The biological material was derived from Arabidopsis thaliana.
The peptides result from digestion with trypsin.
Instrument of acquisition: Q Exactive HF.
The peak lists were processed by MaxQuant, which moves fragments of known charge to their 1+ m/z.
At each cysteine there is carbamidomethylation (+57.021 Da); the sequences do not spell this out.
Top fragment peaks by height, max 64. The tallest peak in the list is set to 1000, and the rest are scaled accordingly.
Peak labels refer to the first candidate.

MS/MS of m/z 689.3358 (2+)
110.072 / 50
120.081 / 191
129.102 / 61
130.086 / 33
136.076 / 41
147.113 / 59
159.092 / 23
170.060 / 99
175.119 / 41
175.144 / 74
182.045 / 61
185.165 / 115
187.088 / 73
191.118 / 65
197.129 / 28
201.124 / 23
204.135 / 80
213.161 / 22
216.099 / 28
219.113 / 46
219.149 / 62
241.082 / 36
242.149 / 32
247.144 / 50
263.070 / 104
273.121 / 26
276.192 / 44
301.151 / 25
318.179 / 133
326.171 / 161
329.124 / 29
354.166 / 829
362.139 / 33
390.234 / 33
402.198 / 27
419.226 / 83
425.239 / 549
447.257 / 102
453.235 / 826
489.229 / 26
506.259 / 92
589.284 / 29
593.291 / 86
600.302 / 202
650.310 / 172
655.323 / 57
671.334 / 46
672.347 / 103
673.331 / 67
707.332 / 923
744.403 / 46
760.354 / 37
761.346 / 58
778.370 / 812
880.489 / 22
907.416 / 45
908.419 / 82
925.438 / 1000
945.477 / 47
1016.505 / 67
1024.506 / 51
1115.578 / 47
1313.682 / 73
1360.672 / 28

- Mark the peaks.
  y(1) 147.113
y(2) 204.135
y(3) 318.179
y(4) 419.226
y(5) 506.259
y(6) 593.291
y(7) 650.310
y(8) 707.332
y(9) 778.370
y(10) 925.438
y(11) 1024.506
b(2) 241.082
b(3) 354.166
b(4) 453.235
b(5) 600.302
b(6) 671.334
y(1)-H2O 129.102
y(1)-NH3 130.086
y(3)-NH3 301.151
y(4)-NH3 402.198
y(5)-NH3 489.229
y(9)-H2O 760.354
y(9)-NH3 761.346
y(10)-NH3 908.419
a(3) 326.171
a(4) 425.239
internal LV-CO 185.165
internal FA-CO 191.118
internal LV 213.161
internal TN 216.099
internal FA 219.113
internal VF-CO 219.149
internal VF 247.144
internal TNG 273.121
imm F 120.081

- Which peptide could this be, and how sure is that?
  [-17.0265]-QELVFAGGSSTNGK (99%)

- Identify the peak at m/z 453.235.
  m/z 453.235 is identified as b(4), representing the first 4 residues (QELV), charge 1+.

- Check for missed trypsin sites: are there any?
  Zero missed sites.

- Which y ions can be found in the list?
  y1, y2, y3, y4, y5, y6, y7, y8, y9, y10 and y11.